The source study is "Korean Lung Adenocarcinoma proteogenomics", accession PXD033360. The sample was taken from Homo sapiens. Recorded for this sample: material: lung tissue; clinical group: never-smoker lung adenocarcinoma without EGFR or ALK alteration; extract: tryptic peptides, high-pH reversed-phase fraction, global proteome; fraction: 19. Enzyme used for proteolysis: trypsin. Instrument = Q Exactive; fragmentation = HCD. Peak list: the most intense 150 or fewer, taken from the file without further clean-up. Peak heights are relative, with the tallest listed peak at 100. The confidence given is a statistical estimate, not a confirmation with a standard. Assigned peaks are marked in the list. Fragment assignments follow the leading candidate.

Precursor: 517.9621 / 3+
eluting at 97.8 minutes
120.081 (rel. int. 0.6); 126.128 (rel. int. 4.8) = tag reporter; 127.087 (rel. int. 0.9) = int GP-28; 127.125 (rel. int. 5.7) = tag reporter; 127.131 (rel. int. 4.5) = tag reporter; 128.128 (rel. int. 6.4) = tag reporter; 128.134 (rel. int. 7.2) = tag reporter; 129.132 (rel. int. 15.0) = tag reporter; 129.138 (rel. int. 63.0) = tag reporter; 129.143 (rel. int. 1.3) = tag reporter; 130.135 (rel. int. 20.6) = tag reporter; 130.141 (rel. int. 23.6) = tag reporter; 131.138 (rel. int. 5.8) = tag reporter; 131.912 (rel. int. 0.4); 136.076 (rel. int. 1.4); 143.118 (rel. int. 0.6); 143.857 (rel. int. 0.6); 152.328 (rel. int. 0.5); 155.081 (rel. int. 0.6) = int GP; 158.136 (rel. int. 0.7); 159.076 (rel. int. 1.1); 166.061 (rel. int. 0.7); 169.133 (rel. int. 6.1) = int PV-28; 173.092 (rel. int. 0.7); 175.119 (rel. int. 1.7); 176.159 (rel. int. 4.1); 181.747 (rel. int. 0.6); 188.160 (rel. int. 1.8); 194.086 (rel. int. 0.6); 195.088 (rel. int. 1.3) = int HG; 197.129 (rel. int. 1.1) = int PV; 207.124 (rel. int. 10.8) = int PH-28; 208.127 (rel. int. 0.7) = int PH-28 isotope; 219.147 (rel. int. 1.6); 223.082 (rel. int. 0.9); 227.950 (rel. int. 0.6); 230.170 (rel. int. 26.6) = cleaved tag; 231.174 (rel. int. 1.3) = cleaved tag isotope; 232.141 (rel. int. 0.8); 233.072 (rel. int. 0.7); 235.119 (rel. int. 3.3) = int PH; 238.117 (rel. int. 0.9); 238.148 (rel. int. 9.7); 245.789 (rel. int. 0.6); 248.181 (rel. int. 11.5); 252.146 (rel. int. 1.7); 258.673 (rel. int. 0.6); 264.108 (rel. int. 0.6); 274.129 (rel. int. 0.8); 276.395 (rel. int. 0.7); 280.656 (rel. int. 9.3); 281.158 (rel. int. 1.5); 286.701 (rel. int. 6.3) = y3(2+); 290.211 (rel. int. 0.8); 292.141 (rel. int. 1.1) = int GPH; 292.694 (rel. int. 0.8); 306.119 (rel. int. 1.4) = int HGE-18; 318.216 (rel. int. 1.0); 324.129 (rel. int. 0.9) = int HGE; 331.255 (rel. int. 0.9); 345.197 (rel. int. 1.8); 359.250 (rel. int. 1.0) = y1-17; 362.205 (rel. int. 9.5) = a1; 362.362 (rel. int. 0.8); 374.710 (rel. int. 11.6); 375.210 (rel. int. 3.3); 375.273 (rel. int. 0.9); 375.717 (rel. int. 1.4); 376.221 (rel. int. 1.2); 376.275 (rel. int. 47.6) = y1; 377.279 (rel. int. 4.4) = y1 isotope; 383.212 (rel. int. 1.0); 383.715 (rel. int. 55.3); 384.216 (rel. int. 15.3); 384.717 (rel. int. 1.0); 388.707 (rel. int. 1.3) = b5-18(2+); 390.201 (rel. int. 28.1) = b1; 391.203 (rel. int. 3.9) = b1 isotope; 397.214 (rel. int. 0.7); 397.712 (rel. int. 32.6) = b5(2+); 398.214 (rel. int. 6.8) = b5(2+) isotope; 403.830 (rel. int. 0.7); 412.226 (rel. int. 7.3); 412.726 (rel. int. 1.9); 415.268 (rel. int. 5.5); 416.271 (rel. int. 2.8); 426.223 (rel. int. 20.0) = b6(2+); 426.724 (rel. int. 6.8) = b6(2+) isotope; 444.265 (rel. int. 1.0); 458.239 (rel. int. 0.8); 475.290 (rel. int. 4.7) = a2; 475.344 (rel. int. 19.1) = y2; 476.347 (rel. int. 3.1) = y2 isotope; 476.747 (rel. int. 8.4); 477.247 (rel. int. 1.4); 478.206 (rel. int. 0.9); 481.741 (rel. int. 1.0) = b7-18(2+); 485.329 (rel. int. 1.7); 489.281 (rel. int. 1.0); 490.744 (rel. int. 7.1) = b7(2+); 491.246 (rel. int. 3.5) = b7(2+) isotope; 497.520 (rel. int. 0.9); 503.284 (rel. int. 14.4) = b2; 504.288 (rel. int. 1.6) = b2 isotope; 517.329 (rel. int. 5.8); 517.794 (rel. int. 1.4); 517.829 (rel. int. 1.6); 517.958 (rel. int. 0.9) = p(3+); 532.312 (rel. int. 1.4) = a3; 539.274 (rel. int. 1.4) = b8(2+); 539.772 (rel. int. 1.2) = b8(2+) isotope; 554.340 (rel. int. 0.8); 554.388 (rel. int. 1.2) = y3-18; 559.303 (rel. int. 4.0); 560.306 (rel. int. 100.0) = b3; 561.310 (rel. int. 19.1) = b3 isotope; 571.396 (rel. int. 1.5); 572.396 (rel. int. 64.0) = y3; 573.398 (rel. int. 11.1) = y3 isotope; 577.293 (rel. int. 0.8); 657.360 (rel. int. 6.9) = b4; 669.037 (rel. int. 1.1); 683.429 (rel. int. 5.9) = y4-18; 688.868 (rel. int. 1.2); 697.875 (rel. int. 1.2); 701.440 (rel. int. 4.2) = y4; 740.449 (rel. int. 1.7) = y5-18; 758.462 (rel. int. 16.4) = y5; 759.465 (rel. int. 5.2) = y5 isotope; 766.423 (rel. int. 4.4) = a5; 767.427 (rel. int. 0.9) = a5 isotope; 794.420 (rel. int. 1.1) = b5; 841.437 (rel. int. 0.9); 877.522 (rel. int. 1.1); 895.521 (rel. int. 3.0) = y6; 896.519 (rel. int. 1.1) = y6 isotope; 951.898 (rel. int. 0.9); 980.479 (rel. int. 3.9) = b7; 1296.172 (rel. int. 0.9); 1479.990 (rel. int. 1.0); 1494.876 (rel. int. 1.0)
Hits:
1. (+229.16)-C(+57.02)LGPHGEPVK(+229.16) [confident, 99%]
PTMs: a TMT 6/10/11-plex tag on the N-terminus, carbamidomethylation on C1 and a TMT 6/10/11-plex tag on K10; Elemental formula: C63[13C]8H116N16[15N]2O18S; Monoisotopic mass: 1550.8645 Da; Precursor error: -0.0 ppm; Explained intensity: 76%; Backbone bonds with an ion: 9 of 9; Protein's organism: Homo sapiens